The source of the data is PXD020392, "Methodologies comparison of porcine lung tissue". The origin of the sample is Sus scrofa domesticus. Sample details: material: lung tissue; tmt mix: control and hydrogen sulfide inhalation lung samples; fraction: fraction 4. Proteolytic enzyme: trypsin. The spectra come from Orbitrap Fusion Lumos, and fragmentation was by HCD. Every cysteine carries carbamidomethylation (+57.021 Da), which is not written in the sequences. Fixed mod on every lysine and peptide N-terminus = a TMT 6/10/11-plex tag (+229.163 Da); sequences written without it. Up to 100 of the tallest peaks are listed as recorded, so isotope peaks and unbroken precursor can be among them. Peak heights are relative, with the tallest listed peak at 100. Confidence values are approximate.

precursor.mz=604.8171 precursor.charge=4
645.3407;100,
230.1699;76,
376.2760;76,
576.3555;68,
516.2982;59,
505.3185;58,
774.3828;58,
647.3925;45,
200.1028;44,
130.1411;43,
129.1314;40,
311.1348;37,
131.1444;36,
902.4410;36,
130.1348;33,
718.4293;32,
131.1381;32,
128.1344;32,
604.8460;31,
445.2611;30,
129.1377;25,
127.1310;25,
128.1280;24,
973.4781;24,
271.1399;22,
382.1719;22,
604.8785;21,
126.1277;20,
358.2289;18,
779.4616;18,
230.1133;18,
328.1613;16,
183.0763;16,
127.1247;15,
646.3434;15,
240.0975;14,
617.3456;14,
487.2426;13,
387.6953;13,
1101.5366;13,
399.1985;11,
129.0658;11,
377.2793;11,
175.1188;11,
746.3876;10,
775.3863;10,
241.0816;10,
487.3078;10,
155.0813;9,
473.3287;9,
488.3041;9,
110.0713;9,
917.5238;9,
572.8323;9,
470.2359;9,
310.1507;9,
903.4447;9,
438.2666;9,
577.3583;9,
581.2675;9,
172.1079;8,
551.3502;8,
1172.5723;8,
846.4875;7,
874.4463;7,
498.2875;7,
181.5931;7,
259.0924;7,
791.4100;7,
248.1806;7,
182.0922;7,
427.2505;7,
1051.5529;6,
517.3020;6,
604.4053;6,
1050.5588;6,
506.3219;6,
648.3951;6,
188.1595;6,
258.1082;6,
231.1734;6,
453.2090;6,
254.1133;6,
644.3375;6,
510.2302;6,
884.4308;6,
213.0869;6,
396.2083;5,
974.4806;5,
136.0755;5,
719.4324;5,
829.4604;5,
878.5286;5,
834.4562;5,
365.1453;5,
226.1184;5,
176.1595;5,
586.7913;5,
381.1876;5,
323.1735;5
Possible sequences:
1. QSAEEQAQAQAQAQAAAEK, 99%
Chemical formula: C94[13C]8H168N28[15N]2O37
Theoretical neutral mass: 2415.2396 Da
Precursor error: -0.1 ppm
Matched intensity: 77%
Bonds covered: 16 of 18
Neutral mass: 2415.239 Da
Peak assignments: reporter = 126.13, reporter = 127.12, reporter = 127.13, reporter = 128.13, reporter = 128.13, reporter = 129.13, reporter = 129.14, reporter = 130.13, reporter = 130.14, reporter = 131.14, reporter = 131.14, int QA-CO = 172.11, int QA = 200.10, int EQ-CO = 230.11, whole tag = 230.17, whole tag M+1 = 231.17, int EQ-H2O = 240.10, int EE-H2O = 241.08, int EQ = 258.11, int EE = 259.09, int AQA = 271.14, int QAQ = 328.16, b1 = 358.23, y1 = 376.28, y1 M+1 = 377.28, int QAQA = 399.20, b2-H2O = 427.25, b2 = 445.26, y2-H2O = 487.31, a3 = 488.30, b3-H2O = 498.29, y2 = 505.32, y2 M+1 = 506.32, b3 = 516.30, b3 M+1 = 517.30, y3 = 576.36, y3 M+1 = 577.36, a4 = 617.35, b4 = 645.34, b4 M+1 = 646.34, y4 = 647.39, y4 M+1 = 648.40, y5 = 718.43, y5 M+1 = 719.43, a5 = 746.39, b5 = 774.38, b5 M+1 = 775.39, y6-NH3 = 829.46, y6 = 846.49, a6 = 874.45, b6-H2O = 884.43, b6 = 902.44, b6 M+1 = 903.44, y7 = 917.52, b7 = 973.48, b7 M+1 = 974.48, b8 = 1101.54, b9 = 1172.57